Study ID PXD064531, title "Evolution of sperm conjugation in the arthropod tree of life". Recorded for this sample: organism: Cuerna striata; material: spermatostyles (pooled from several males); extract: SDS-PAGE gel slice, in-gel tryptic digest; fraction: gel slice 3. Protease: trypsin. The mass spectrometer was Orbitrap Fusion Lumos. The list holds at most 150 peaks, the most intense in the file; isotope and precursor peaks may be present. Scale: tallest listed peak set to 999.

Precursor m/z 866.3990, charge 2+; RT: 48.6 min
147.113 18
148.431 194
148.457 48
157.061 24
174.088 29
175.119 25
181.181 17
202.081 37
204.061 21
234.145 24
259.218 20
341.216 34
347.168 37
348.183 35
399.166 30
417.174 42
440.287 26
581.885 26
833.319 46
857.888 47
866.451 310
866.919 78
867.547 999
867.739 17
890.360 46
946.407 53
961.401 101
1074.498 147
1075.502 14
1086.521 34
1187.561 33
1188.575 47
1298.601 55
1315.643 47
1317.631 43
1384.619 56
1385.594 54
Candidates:
- NSNTQIIAGGQYDNSK with a sodium ion in place of a proton (+21.982 Da) (unlocalised) (0.90)
Neutral mass: 1730.783 Da
Matched peaks: y1 147.113 | a2 174.088 | b2 202.081 | y2 234.145 | y3 348.183 | b4-H2O 399.166 | b4 417.174 | precursor-NH3^2 857.888 | y8 890.360 | y9 961.401 | y10 1074.498 | y10 M+1 1075.502 | y11 1187.561 | y12-NH3 1298.601 | y12 1315.643 | b13 1384.619